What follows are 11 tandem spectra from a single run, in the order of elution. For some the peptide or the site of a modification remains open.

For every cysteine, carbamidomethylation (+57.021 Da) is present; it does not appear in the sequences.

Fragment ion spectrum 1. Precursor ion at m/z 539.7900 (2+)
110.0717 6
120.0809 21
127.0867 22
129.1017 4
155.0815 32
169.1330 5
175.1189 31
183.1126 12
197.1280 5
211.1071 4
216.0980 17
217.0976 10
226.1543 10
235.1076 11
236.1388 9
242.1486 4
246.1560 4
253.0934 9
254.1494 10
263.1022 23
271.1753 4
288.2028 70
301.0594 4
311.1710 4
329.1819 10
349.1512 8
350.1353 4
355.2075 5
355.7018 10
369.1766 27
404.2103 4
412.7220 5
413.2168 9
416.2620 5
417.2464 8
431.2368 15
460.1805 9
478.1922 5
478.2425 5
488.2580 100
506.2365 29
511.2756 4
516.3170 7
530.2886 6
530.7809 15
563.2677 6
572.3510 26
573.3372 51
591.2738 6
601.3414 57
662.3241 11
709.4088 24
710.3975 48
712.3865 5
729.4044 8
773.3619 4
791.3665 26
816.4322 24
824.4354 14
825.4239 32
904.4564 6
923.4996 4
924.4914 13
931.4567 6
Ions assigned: 175.12 y1 +R; 288.20 y2 +I; 417.25 y3 +Q(+0.98); 516.32 y4 +V; 573.34 y5 +G; 710.40 y6 +H; 355.70 y6++; 825.42 y7 +D; 413.22 y7++; 924.49 y8 +V; 511.28 y9++ +P; 155.08 b2 +GP; 254.15 b3 +V; 369.18 b4 +D; 506.24 b5 +H; 563.27 b6 +G; 662.32 b7 +V; 791.37 b8 +Q(+0.98); 904.46 b9 +I; 271.18 y2-NH3; 404.21 y7-H2O++; 236.14 b3-H2O; 773.36 b8-H2O; 127.09 a2; 226.15 a3; 478.24 a5; 530.78 precursor-H2O++; 169.13 int PV-CO; 197.13 int PV; 253.09 int DH; 110.07 imm H
Assignment: GPVDHGVQ(+0.98)IR
Confidence: probable
Likely interfering peptide: FDSQLGGQAR [z=2] - 246.16 y2; 263.10 b2; 350.14 b3; 431.24 y4; 478.19 b4; 488.26 y5; 591.27 b5; 601.34 y6; 729.40 y7; 816.43 y8; 931.46 y9

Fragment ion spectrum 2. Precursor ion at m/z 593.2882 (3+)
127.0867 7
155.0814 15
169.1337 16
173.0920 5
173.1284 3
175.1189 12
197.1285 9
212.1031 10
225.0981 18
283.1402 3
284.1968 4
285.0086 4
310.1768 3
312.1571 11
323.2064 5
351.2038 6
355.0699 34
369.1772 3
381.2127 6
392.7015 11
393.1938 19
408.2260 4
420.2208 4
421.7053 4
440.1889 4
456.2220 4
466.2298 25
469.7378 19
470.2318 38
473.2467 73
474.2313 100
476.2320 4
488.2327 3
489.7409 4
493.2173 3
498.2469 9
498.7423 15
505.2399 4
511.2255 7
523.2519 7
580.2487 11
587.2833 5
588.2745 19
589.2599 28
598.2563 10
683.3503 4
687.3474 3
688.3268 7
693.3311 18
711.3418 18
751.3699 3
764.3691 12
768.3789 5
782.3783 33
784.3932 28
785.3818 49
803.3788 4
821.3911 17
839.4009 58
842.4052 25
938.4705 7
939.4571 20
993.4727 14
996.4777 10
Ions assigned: 175.12 y1 +R; 474.23 y4 +PSN(+0.98); 589.26 y5 +D; 688.33 y6 +V; 785.38 y7 +P; 393.19 y7++; 842.41 y8 +G; 421.71 y8++; 939.46 y9 +P; 470.23 y9++; 996.48 y10 +G; 498.74 y10++; 225.10 b2 +SH; 440.19 b4 +SQ; 511.23 b5 +A; 598.26 b6 +S; 711.34 b7 +L; 782.38 b8 +A; 839.40 b9 +G; 993.47 b11 +PG; 456.22 y4-H2O; 489.74 y10-H2O++; 768.38 y16-H2O++; 493.22 b5-H2O; 580.25 b6-H2O; 693.33 b7-H2O; 764.37 b8-H2O; 821.39 b9-H2O; 488.23 b11-H2O++; 683.35 a7; 587.28 precursor-H2O+++; 127.09 int GP-CO; 155.08 int GP; 169.13 int PV-CO; 197.13 int PV; 212.10 int GPG; 283.14 int AGPG; 312.16 int PVD; 351.20 int PGPV; 369.18 int GPVD; 466.23 int PGPVD
Assignment: SHSQASLAGPGPVDPSN(+0.98)R
Confidence: confident

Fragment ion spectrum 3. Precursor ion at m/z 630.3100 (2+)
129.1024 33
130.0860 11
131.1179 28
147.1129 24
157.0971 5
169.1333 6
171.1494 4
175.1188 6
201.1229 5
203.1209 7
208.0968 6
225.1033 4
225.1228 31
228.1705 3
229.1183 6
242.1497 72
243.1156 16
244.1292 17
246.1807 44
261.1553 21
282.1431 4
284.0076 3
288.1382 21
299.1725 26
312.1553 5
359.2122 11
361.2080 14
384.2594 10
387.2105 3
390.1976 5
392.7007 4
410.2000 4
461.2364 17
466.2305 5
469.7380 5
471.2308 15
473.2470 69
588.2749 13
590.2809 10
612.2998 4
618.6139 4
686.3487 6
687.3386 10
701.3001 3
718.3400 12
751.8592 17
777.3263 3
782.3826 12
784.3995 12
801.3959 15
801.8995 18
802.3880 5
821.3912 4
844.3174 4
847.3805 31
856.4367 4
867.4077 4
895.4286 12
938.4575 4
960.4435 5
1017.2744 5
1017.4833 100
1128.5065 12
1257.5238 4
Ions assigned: 147.11 y1 +K; 261.16 y2 +N; 390.20 y3 +E; 461.24 y4 +A; 590.28 y5 +E; 718.34 y6 +Q; 847.38 y7 +E; 1017.48 y9 +GL; 242.15 b2 +LQ; 299.17 b3 +G; 129.10 y1-H2O; 130.09 y1-NH3; 244.13 y2-NH3; 701.30 y6-NH3; 1128.51 y10-NH3; 225.12 b2-NH3; 282.14 b3-NH3
Assignment: LQGLEQEAENK via the M+1 peak
Confidence: probable

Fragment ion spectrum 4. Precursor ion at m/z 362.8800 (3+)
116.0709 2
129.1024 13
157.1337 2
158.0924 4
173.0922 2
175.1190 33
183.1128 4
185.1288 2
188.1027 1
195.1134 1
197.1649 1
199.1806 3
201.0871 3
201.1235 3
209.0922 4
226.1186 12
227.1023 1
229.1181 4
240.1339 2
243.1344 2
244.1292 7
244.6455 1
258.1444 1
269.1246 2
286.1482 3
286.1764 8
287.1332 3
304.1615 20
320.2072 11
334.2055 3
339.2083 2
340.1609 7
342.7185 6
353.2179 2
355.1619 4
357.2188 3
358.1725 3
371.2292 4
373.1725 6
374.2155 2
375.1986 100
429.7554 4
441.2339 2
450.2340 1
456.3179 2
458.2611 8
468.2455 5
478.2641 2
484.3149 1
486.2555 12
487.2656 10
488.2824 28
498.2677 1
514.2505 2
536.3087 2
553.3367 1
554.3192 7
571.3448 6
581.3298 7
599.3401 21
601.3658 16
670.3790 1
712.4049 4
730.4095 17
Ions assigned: 175.12 y1 +R; 304.16 y2 +Q(+0.98); 375.20 y3 +A; 188.10 y3++; 488.28 y4 +L; 244.65 y4++; 601.37 y5 +L; 730.41 y6 +E; 429.76 y7++ +K; 487.27 y8++ +D; 229.12 b2 +LD; 486.26 b4 +KE; 599.34 b5 +L; 158.09 y1-NH3; 286.15 y2-H2O; 287.13 y2-NH3; 358.17 y3-NH3; 712.40 y6-H2O; 478.26 y8-H2O++; 468.25 b4-H2O; 581.33 b5-H2O; 201.12 a2; 458.26 a4; 571.34 a5; 157.13 int LA-CO; 173.09 int AQ(+0.98)-CO; 185.13 int LA; 201.09 int AQ(+0.98); 240.13 int KE-H2O; 243.13 int EL; 244.13 int DK; 258.14 int KE; 353.22 int KEL-H2O; 355.16 int DKE-H2O; 371.23 int KEL; 373.17 int DKE; 484.31 int KELL
Assignment: LDKELLAQ(+0.98)R
Confidence: probable

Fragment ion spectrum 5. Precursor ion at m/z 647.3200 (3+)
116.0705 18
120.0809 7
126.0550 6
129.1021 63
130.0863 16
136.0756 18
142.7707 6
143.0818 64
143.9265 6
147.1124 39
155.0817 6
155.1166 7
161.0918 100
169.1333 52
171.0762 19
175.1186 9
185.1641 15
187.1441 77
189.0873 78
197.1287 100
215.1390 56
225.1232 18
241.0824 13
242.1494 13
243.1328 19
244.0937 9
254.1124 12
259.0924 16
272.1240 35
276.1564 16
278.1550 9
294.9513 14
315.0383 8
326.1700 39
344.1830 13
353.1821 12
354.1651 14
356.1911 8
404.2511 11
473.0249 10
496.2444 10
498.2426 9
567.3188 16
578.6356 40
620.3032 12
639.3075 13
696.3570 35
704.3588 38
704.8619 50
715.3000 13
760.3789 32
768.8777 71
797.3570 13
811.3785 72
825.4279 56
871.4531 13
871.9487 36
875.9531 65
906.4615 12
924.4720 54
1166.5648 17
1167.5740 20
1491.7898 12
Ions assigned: 147.11 y1 +K; 276.16 y2 +E; 404.25 y3 +K; 567.32 y4 +Y; 696.36 y5 +E; 811.38 y6 +D; 924.47 y7 +L; 1166.56 y9 +NQ; 704.36 y11++ +LQ; 768.88 y12++ +E; 825.43 y13++ +L; 875.95 y14++ +T; 189.09 b2 +TS; 129.10 y1-H2O; 130.09 y1-NH3; 906.46 y7-H2O; 639.31 y10-NH3++; 760.38 y12-NH3++; 171.08 b2-H2O; 272.12 b3-H2O; 161.09 a2; 187.14 int TL-CO; 197.13 int TL-H2O; 215.14 int TL; 225.12 int LE-H2O; 242.15 int LQ; 243.13 int LE; 326.17 int TLE-H2O; 344.18 int TLE; 356.19 int LQN; 136.08 imm Y; 704.86 y11++ isotope; 1167.57 y9 isotope
Assignment: TSTLELQNQLDEYKEK via the M+1 peak
Confidence: probable

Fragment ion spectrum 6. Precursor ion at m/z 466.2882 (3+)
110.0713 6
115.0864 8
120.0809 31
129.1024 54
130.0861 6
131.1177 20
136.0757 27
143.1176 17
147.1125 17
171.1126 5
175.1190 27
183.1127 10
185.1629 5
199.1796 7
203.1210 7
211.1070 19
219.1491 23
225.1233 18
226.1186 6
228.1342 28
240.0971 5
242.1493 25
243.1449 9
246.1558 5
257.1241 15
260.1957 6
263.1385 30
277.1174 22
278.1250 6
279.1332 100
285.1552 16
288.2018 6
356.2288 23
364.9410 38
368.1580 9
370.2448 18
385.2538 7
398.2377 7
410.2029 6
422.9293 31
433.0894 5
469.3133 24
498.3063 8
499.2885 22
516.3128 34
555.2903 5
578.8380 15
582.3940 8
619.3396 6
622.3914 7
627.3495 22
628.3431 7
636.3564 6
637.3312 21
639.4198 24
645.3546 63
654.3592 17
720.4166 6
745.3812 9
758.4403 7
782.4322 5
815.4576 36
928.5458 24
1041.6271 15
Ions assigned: 147.11 y1 +K; 260.20 y2 +L; 516.31 y4 +QQ; 645.35 y5 +E; 758.44 y6 +L; 815.46 y7 +G; 928.55 y8 +L; 1041.63 y9 +I; 129.10 y1-H2O; 130.09 y1-NH3; 370.24 y3-H2O; 499.29 y4-NH3; 627.35 y5-H2O
Assignment: (+43.01)-RRILGLEQQLK
Confidence: probable

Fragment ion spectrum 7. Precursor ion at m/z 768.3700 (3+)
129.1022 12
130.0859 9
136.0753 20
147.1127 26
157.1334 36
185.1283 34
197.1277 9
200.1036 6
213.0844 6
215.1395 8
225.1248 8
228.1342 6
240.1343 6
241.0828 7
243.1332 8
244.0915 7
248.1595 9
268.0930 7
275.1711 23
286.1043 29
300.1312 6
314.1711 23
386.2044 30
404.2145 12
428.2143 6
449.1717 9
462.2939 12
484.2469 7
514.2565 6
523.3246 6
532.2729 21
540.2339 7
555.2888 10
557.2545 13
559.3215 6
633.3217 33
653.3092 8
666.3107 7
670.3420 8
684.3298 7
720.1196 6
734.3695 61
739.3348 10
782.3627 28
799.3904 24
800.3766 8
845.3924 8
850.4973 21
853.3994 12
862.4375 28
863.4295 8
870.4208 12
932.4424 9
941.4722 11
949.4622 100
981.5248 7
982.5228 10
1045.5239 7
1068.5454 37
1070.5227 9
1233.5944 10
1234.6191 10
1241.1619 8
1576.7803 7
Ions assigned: 147.11 y1 +K; 275.17 y2 +Q; 404.21 y3 +E; 532.27 y4 +Q; 633.32 y5 +T; 734.37 y6 +T; 949.46 y8 +SQ; 185.13 b2 +AL; 314.17 b3 +E; 428.21 b4 +N; 557.25 b5 +E; 670.34 b6 +L; 799.39 b7 +E; 870.42 b8 +A; 129.10 y1-H2O; 130.09 y1-NH3; 386.20 y3-H2O; 514.26 y4-H2O; 845.39 y7-NH3; 932.44 y8-NH3; 1045.52 y9-NH3; 540.23 b5-NH3; 653.31 b6-NH3; 782.36 b7-NH3; 853.40 b8-NH3; 157.13 a2; 215.14 int LE-CO; 225.12 int LE-H2O; 228.13 int NL; 243.13 int LE; 244.09 int EN
Assignment: ALENELEAAQ(+0.98)GNLSQTTQEQK
Confidence: likely
Alternative assignments: ALENELEAAQGN(+0.98)LSQTTQEQK - unlikely; ALENELEAAQGNLSQTTQEQK via the M+1 peak - unlikely

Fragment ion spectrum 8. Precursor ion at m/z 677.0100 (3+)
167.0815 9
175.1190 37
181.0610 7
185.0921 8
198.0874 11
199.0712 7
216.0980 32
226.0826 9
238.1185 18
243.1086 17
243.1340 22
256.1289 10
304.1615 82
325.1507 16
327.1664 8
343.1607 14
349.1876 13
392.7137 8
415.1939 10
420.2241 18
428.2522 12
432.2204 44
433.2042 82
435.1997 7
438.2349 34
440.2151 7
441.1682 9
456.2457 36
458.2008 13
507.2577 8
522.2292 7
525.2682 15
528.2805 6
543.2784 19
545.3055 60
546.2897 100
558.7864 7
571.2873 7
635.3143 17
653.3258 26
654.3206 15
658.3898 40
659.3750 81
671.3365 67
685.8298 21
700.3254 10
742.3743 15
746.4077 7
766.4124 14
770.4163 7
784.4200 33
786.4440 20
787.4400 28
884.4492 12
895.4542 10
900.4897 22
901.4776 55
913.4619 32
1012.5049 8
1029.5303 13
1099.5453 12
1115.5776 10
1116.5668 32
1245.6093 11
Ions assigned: 175.12 y1 +R; 304.16 y2 +E; 433.20 y3 +Q(+0.98); 546.29 y4 +L; 659.38 y5 +L; 901.48 y7 +NQ; 1029.53 y8 +Q; 1116.57 y9 +S; 558.79 y9++; 1245.61 y10 +E; 185.09 b2 +PS; 256.13 b3 +A; 343.16 b4 +S; 456.25 b5 +L; 543.28 b6 +S; 671.34 b7 +Q; 784.42 b8 +L; 913.46 b9 +E; 415.19 y3-H2O; 528.28 y4-H2O; 884.45 y7-NH3; 1012.50 y8-NH3; 1099.55 y9-NH3; 167.08 b2-H2O; 238.12 b3-H2O; 325.15 b4-H2O; 438.23 b5-H2O; 525.27 b6-H2O; 653.33 b7-H2O; 766.41 b8-H2O; 895.45 b9-H2O; 428.25 a5; 198.09 int SQ-H2O; 216.10 int SQ; 243.11 int QN; 243.13 int LE; 458.20 int SQNQ
Assignment: PSASLSQLESQNQLLQ(+0.98)ER
Confidence: probable
Alternative assignments: PSASLSQLESQN(+0.98)QLLQER - unlikely
The site of the modification is ambiguous.

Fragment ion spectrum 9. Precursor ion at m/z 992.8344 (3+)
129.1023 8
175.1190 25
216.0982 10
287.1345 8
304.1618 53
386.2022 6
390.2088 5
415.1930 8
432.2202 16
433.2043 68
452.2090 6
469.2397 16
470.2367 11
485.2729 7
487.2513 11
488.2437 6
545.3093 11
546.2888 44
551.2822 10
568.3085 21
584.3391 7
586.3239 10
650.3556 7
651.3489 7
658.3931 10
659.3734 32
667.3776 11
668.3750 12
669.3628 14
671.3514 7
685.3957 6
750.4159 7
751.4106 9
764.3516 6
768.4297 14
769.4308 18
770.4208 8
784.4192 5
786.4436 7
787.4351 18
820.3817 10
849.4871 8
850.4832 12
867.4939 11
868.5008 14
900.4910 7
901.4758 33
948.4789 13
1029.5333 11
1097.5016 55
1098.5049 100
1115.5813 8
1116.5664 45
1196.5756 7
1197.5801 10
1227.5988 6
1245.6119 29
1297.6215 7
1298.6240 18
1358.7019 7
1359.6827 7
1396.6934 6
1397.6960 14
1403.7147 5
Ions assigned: 175.12 y1 +R; 304.16 y2 +E; 433.20 y3 +Q(+0.98); 546.29 y4 +L; 659.37 y5 +L; 787.44 y6 +Q; 901.48 y7 +N; 1029.53 y8 +Q; 1116.57 y9 +S; 1245.61 y10 +E; 1358.70 y11 +L; 1396.69 y25++; 820.38 b8; 948.48 b9 +K; 1403.71 b14; 287.13 y2-NH3; 415.19 y3-H2O; 1227.60 y10-H2O; 216.10 int SQ
Assignment: LASSEGFQKPSASLSQLESQNQLLQ(+0.98)ER
Confidence: likely
Alternative assignments: LASSEGFQKPSASLSQLESQN(+0.98)QLLQER - unlikely; LASSEGFQKPSASLSQLESQNQ(+0.98)LLQER - unlikely
The site of the modification is ambiguous.

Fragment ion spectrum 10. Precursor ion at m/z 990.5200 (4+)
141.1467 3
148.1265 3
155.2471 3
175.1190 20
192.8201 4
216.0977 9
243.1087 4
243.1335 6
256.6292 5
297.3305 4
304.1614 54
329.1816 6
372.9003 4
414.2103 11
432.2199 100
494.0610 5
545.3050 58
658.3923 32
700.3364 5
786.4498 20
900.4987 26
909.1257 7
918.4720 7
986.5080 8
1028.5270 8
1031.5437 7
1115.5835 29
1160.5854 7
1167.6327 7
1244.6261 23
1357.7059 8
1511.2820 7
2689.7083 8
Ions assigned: 175.12 y1 +R; 304.16 y2 +E; 432.22 y3 +Q; 545.31 y4 +L; 658.39 y5 +L; 786.45 y6 +Q; 900.50 y7 +N; 1115.58 y9 +SQ; 1244.63 y10 +E; 1357.71 y11 +L; 243.11 b2 +QN; 414.21 y3-H2O; 216.10 int SQ; 243.13 int LE; 329.18 int LSQ
Assignment: QNKDLKTRLASSEGFQKPSASLSQLESQNQLLQER
Confidence: probable

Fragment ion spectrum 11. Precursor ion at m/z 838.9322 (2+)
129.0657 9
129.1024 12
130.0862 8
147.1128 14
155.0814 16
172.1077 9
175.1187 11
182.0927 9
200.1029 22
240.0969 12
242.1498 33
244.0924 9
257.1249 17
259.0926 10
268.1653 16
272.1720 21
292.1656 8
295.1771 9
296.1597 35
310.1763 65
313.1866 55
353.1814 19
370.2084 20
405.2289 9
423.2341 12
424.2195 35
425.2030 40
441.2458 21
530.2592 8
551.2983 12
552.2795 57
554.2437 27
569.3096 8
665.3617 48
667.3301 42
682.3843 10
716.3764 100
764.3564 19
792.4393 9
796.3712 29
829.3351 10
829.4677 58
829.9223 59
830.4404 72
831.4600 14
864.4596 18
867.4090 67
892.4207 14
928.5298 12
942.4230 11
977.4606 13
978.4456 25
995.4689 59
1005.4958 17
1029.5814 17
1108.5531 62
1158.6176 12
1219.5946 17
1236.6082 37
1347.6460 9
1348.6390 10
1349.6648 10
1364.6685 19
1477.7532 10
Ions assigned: 147.11 y1 +K; 310.18 y2 +Y; 425.20 y3 +D; 554.24 y4 +E; 667.33 y5 +L; 796.37 y6 +Q(+0.98); 867.41 y7 +A; 995.47 y8 +Q; 1108.55 y9 +L; 1236.61 y10 +Q; 1364.67 y11 +Q; 1477.75 y12 +L; 200.10 b2 +QA; 313.19 b3 +L; 441.25 b4 +Q; 569.31 b5 +Q; 682.38 b6 +L; 129.10 y1-H2O; 130.09 y1-NH3; 292.17 y2-H2O; 977.46 y8-H2O; 978.45 y8-NH3; 1219.59 y10-NH3; 1347.65 y11-NH3; 182.09 b2-H2O; 295.18 b3-H2O; 296.16 b3-NH3; 423.23 b4-H2O; 424.22 b4-NH3; 551.30 b5-H2O; 552.28 b5-NH3; 665.36 b6-NH3; 792.44 b7-H2O; 864.46 b8-NH3; 1349.66 b12-H2O; 172.11 a2; 829.92 precursor-H2O++; 242.15 int LQ; 257.12 int QQ; 370.21 int LQQ; 1348.64 y11-NH3 isotope
Assignment: QALQQLQAQ(+0.98)LEDYK
Confidence: probable

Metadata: organism=Homo sapiens. Protease used: trypsin. The peptide ions were fragmented by HCD.